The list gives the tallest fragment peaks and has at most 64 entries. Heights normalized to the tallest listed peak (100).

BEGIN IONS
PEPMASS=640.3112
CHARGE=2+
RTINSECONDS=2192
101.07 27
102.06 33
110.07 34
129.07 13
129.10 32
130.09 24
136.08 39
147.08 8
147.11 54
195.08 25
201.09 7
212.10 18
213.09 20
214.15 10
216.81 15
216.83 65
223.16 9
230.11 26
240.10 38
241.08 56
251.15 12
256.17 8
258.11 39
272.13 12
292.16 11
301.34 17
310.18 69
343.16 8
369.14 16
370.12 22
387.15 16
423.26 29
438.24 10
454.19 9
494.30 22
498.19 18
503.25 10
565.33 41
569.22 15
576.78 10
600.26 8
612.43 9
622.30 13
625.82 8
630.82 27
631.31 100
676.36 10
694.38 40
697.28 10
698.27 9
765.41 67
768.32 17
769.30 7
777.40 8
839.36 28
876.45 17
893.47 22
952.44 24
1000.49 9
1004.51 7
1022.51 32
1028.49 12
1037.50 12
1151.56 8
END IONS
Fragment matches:
147.11 → y1 +K
310.18 → y2 +Y
423.26 → y3 +L
494.30 → y4 +A
565.33 → y5 +A
694.38 → y6 +E
765.41 → y7 +A
893.47 → y8 +Q
1022.51 → y9 +E
1151.56 → y10 +E
258.11 → b2 +QE
387.15 → b3 +E
129.10 → y1-H2O
130.09 → y1-NH3
292.16 → y2-H2O
676.36 → y6-H2O
876.45 → y8-NH3
438.24 → y8-H2O^2
1004.51 → y9-H2O
503.25 → y9-NH3^2
240.10 → b2-H2O
241.08 → b2-NH3
369.14 → b3-H2O
370.12 → b3-NH3
498.19 → b4-NH3
569.22 → b5-NH3
697.28 → b6-H2O
698.27 → b6-NH3
768.32 → b7-H2O
769.30 → b7-NH3
839.36 → b8-H2O
952.44 → b9-H2O
101.07 → a1
230.11 → a2
631.31 → prec-H2O^2
201.09 → internal AE
256.17 → internal AAL
272.13 → internal AEA
343.16 → internal AEAA
102.06 → imm E
136.08 → imm Y
Interpretation: QEEQAEAALYK 99%
Modified residues: none
Elemental formula: C55H86N14O21
Calculated monoisotopic mass: 1278.6092 Da
Matched intensity: 75%
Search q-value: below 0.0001
Protein's organism: Mus musculus

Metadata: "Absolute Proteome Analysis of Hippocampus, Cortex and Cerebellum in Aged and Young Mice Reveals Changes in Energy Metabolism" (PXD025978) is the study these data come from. Organism of origin: Mus musculus. Conditions of this sample: strain: C57BL/10J; extract: SDS lysate, MED FASP LysC and trypsin digest. The protein sample was treated with trypsin for digestion. Precursors were fragmented using HCD; instrument: Q Exactive HF.